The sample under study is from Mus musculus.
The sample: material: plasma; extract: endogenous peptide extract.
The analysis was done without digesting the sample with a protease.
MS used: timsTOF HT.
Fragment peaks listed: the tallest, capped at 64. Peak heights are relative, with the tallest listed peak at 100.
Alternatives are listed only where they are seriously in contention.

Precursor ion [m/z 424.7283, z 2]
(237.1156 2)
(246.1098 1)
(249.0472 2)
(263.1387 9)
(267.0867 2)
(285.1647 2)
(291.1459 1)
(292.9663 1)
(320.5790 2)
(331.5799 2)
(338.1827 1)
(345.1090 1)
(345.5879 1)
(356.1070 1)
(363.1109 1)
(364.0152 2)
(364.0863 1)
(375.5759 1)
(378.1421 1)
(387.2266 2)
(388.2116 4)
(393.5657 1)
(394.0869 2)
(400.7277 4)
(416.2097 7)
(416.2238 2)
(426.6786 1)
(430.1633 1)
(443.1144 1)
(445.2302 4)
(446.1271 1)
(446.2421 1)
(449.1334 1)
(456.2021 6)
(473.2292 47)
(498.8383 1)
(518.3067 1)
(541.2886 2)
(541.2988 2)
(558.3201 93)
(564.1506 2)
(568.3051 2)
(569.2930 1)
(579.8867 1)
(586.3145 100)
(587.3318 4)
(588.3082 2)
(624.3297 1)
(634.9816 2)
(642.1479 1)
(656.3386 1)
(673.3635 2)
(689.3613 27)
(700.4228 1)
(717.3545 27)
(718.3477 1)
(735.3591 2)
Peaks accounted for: 263.1387 (y2 +ML), 285.1647 (b3 +RGA), 416.2097 (b4 +M), 473.2292 (b5 +G), 237.1156 (b5^2), 586.3145 (b6 +I), 717.3545 (b7 +M), 456.2021 (b5-NH3), 568.3051 (b6-H2O), 569.2930 (b6-NH3), 388.2116 (a4), 558.3201 (a6), 689.3613 (a7)
Matches: {"RGAMGIML": "very strong"}
Formula: C35H65N11O9S2 | Calculated mass: 847.4408 Da | Share of listed intensity explained: 82% | Neutral mass: 847.442 Da